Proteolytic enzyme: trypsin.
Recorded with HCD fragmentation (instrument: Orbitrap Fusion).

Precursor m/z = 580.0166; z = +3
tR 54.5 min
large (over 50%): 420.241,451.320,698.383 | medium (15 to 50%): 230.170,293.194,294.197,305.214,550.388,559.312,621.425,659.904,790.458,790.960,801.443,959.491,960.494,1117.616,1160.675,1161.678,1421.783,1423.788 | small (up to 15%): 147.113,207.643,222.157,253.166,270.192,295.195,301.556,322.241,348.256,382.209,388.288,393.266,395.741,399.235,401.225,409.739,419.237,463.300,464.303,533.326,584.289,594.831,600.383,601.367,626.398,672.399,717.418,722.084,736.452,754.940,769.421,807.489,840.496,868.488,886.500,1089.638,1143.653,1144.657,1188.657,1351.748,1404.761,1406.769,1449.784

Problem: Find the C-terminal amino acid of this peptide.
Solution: K (lysine).

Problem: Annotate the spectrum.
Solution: 270.192 -> internal-IR | 305.214 -> whole tag | 399.235 -> internal-IRE | 401.225 -> b4-17^2+ | 409.739 -> b4^2+ | 420.241 -> b1 | 451.320 -> y1 | 533.326 -> b2 | 550.388 -> y2 | 559.312 -> b7^2+ | 594.831 -> b8^2+ | 621.425 -> y3 | 659.904 -> y9^2+ | 672.399 -> b3-17 | 736.452 -> y4 | 790.458 -> y5-17 | 801.443 -> b4-17 | 807.489 -> y5 | 1117.616 -> b7 | 1188.657 -> b8

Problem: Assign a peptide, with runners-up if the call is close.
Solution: [+304.2071]-DIREIADAVK[+304.2071]
Match confidence: 99%
Close rivals: -

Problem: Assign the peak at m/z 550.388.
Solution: m/z 550.388 corresponds to y2, i.e. the last 2 residues (VK), charge 1+.

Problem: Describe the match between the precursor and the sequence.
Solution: Compared with the calculated m/z (580.0167), the error amounts to -0.1 ppm.

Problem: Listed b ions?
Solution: b1, b2, b4, b7 and b8.

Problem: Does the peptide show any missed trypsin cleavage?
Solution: The count is 1, after R3.